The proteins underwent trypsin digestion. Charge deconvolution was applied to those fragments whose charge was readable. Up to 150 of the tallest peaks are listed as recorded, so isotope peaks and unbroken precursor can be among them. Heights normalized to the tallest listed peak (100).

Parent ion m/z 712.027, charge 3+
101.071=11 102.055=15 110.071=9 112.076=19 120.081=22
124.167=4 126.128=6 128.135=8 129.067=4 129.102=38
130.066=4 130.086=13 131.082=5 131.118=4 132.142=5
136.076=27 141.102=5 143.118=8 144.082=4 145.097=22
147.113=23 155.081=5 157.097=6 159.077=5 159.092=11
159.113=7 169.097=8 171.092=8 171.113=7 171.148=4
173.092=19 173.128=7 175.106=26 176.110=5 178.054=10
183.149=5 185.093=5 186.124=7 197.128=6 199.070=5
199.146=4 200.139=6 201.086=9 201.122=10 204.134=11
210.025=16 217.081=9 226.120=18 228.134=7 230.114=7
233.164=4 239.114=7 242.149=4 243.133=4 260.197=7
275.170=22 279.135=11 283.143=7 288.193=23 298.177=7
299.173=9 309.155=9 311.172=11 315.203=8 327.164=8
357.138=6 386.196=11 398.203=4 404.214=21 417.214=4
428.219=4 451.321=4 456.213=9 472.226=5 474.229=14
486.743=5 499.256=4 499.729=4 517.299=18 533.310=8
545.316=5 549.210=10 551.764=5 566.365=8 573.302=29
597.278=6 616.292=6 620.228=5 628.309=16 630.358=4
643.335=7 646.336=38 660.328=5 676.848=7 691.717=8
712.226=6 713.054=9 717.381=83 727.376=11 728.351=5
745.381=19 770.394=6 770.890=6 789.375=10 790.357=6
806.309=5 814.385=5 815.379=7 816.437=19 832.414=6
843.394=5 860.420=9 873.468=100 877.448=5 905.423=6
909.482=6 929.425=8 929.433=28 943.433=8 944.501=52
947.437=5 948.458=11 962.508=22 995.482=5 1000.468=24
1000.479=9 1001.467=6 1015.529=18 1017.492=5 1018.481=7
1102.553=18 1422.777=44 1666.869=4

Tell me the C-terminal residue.
Lysine (K)

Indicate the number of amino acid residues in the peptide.
It contains 22 residues.

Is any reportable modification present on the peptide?
None to report.

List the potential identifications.
TAPQTFVSEASAAGVAEIEAGK, 99%

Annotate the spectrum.
873.468: y9 | 717.381: y7 | 944.501: y10 | 129.102: y1-H2O | 646.336: y6 | 573.302: int(PQTFV) | 147.113: y1 | 120.081: immonium F | 145.097: a2 | 275.170: y3 | 404.214: y4 | 745.381: b7 | 816.437: y8 | 173.092: b2 | 1102.553: y12 | 517.299: y5 | 1015.529: y11 | 628.309: b6-H2O | 102.055: immonium E | 474.229: int(PQTF) | 130.086: y1-NH3 | 101.071: immonium Q | 727.376: b7-H2O | 386.196: y4-H2O | 204.134: y2 | 299.173: int(AAGV) | 309.155: int(PQT-H2O) | 217.081: int(SE) | 201.086: int(EA) | 860.420: y18-NH3²⁺ | 143.118: int(VA-CO) | 327.164: int(PQT) | 169.097: int(AP) | 943.433: b9-H2O | 230.114: int(QT) | 815.379: b8-NH3 | 186.124: y2-H2O | 228.134: int(AGV) | 171.113: int(VA) | 832.414: b8 | 157.097: int(GV) | 131.082: int(AS-CO) | 660.328: int(PQTFVS) | 159.077: int(AS) | 141.102: int(AP-CO) | 155.081: b2-H2O | 199.070: int(SE-H2O) | 728.351: b7-NH3 | 242.149: a3 | 398.203: b4 | 243.133: int(EI) | 499.256: b5 | 129.067: int(AG)